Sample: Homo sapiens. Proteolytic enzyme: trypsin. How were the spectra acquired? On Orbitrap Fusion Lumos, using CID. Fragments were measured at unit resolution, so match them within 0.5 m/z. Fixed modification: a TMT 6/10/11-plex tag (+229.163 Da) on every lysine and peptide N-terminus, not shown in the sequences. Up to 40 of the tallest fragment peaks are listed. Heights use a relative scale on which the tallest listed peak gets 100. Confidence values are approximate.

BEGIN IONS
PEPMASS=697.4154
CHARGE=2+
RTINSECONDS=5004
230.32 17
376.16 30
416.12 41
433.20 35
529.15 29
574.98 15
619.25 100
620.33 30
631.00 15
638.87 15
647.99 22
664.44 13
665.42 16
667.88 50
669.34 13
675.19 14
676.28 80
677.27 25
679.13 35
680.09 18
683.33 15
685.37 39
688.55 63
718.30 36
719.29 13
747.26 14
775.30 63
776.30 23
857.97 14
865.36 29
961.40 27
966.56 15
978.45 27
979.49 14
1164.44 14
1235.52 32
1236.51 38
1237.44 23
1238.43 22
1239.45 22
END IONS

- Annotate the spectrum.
  376.16 [y1 +K], 433.20 [y2 +G], 619.25 [y3 +W], 718.30 [y4 +V], 865.36 [y5 +F], 978.45 [y6 +L], 416.12 [b2 +GE], 529.15 [b3 +L], 676.28 [b4 +F], 775.30 [b5 +V], 961.40 [b6 +W], 688.55 [prec-18^2+], 620.33 [y3 isotope], 677.27 [b4 isotope], 719.29 [y4 isotope], 776.30 [b5 isotope], 979.49 [y6 isotope]

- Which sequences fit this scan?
  1) GELFVWGK, probability 99%